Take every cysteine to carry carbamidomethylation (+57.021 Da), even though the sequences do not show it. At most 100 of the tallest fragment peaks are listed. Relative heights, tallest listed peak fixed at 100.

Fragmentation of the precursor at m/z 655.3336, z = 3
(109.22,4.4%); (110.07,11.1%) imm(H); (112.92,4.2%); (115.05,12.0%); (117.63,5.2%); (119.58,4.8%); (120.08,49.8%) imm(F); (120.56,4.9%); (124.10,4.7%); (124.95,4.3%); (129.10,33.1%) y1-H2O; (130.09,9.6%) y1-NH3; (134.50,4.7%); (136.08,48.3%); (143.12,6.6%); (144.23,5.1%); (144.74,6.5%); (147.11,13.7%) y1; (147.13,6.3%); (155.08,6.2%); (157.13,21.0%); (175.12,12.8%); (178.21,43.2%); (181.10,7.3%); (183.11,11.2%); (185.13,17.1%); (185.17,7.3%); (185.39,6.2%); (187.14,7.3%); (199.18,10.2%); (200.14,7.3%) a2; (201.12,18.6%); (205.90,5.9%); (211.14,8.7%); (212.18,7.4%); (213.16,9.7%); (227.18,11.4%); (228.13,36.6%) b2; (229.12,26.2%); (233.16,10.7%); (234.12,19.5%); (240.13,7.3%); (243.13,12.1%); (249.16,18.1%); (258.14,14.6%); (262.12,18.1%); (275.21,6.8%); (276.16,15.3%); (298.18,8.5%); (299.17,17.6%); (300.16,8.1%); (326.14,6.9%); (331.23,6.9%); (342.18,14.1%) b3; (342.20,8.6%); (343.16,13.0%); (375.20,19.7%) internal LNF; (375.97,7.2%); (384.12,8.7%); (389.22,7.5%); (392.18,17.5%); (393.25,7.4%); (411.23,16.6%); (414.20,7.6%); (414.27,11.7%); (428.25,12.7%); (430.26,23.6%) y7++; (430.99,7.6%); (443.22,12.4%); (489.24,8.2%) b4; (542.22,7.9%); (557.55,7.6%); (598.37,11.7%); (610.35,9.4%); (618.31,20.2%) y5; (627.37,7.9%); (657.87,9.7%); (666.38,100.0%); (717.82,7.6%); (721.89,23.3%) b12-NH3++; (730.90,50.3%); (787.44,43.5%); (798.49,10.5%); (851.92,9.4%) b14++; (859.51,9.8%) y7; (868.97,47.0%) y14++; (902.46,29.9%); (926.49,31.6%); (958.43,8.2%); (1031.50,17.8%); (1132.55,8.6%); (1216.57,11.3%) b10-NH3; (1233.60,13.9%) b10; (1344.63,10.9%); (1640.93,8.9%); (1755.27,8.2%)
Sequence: NLNFT[Phospho]KGHLKLIQDN[Deamidated]K (fair, 65%); else NLNFT[Phospho]KGHLKLIQ[Deamidated]DNK (speculative, 35%)
The doubt is over which residue is modified.

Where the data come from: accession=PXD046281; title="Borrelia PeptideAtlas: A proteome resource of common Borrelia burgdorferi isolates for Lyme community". The sample material stems from Borreliella burgdorferi. Proteome resource for common Borrelia burgdorferi isolates, built from total proteome, secretome and membrane proteome datasets of laboratory and infective isolates grown under different conditions. These runs cover B31 in stationary phase, surface-biotinylated membrane proteome of B31-5A4, and a high pH fractionated total proteome of B31-5A4. Sample conditions: run type: fraction series; strain: B31-5A4; extract: total proteome, high pH reversed-phase fractionation; fraction: fraction 12.